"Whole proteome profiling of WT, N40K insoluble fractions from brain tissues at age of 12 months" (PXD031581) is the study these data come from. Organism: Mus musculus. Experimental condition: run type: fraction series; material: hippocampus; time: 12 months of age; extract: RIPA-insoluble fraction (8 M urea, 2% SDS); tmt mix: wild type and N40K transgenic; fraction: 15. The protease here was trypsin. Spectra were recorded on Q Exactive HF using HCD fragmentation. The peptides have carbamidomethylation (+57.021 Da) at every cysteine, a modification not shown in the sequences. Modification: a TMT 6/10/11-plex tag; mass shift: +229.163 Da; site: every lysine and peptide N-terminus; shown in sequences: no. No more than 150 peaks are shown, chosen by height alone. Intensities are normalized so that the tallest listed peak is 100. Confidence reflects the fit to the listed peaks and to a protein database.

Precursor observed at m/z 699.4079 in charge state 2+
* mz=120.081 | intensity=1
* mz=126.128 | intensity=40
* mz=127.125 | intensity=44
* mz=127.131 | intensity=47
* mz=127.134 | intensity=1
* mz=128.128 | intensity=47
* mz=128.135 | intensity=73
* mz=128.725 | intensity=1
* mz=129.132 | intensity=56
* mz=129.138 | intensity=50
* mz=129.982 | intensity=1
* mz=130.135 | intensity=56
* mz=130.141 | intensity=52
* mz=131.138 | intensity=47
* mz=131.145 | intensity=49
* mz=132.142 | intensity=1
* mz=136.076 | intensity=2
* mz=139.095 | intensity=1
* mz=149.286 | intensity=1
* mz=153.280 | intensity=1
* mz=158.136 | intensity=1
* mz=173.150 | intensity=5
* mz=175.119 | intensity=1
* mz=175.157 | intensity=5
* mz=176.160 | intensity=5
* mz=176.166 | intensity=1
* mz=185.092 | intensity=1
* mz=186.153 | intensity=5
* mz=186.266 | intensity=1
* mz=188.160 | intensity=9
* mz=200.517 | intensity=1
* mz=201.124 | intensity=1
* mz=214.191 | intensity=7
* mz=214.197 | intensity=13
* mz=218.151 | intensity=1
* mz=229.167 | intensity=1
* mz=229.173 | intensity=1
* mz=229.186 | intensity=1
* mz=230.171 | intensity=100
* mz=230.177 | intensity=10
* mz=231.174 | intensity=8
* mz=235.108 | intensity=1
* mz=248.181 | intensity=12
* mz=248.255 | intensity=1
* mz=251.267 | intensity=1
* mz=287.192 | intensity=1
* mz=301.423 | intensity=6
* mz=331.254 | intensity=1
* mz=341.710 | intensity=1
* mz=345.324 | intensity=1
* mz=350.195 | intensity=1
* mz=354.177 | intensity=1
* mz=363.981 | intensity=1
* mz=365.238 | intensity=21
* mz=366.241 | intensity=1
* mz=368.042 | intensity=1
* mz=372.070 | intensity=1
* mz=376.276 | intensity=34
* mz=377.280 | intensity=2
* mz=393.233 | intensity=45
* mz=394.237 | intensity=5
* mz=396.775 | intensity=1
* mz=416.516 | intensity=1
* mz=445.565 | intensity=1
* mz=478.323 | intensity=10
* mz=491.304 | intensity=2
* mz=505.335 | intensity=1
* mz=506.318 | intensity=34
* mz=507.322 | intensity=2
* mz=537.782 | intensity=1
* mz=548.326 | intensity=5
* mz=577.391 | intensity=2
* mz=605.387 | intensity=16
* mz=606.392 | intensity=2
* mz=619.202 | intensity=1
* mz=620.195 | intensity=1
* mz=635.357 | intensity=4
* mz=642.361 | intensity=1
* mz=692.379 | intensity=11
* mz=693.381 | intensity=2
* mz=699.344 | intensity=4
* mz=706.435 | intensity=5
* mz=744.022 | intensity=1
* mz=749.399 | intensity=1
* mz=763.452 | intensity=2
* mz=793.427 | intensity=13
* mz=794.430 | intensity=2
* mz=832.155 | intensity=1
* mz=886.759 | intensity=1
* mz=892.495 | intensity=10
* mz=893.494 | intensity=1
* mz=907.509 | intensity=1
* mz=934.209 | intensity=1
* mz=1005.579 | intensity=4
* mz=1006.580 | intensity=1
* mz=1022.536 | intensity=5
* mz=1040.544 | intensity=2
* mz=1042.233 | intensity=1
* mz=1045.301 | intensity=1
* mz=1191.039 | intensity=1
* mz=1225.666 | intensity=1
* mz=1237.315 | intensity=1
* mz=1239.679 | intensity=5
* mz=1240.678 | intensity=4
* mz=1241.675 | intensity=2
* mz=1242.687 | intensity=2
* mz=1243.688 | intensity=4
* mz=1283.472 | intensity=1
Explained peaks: 376.276 is y1, 491.304 is y2, 548.326 is y3, 635.357 is y4, 692.379 is y5, 793.427 is y6, 892.495 is y7, 1005.579 is y8, 393.233 is b1, 506.318 is b2, 605.387 is b3, 706.435 is b4, 763.452 is b5, 907.509 is b7, 1022.536 is b8, 365.238 is a1, 478.323 is a2, 577.391 is a3, 201.124 is int(VT), 136.076 is imm. Y, 230.171 is cleaved tag, 126.128 is tag reporter, 127.125 is tag reporter, 127.131 is tag reporter, 127.134 is tag reporter, 128.128 is tag reporter, 128.135 is tag reporter, 129.132 is tag reporter, 129.138 is tag reporter, 130.135 is tag reporter, 130.141 is tag reporter, 131.138 is tag reporter, 131.145 is tag reporter, 132.142 is tag reporter M+1, 231.174 is cleaved tag M+1, 366.241 is a1 M+1, 377.280 is y1 M+1, 394.237 is b1 M+1, 507.322 is b2 M+1, 606.392 is b3 M+1, 693.381 is y5 M+1, 794.430 is y6 M+1, 893.494 is y7 M+1, 1006.580 is y8 M+1
What it could be:
  YIVTGSGDK | 0.99
Modifications: only the fixed ones | Elemental formula: C57[13C]8H106N12[15N]2O19 | Monoisotopic mass: 1396.7968 Da | Precursor error: +3.2 ppm | Share of listed intensity explained: 86% | Bonds covered: 8 of 8 | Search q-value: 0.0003 | Precursor neutral mass: 1396.801 Da | Order not fixed by the main ion series: none